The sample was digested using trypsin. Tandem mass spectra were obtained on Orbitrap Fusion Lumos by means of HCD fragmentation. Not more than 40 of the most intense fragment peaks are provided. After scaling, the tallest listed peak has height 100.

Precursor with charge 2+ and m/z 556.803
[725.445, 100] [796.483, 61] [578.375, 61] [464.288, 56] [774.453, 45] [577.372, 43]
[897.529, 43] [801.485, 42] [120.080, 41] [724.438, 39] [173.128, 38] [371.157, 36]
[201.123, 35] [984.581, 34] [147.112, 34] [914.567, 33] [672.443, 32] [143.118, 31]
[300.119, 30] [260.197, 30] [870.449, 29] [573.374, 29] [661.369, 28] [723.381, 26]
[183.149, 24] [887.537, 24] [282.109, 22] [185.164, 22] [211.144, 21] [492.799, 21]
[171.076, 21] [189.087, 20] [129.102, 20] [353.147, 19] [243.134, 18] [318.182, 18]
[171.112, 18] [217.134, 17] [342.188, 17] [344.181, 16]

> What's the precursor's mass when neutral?
The value is 1111.591 Da, the product of (m/z − 1.00728) and 2.

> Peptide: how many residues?
It has 10 residues.

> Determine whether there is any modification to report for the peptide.
Nope.

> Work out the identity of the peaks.
mz,ion
147.112,y1 +K
260.197,y2 +L
464.288,y4 +GF
577.372,y5 +L
724.438,y6 +F
129.102,y1-H2O
300.119,b3-H2O
371.157,b4-H2O
189.087,a2
318.182,internal-FLG
120.080,imm F

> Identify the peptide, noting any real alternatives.
ESTAFLGFLK
Reliability: very strong, 99%

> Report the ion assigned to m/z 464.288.
m/z 464.288 corresponds to y4, i.e. the last 4 residues (GFLK), charge 1+.

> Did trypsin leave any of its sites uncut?
There are none.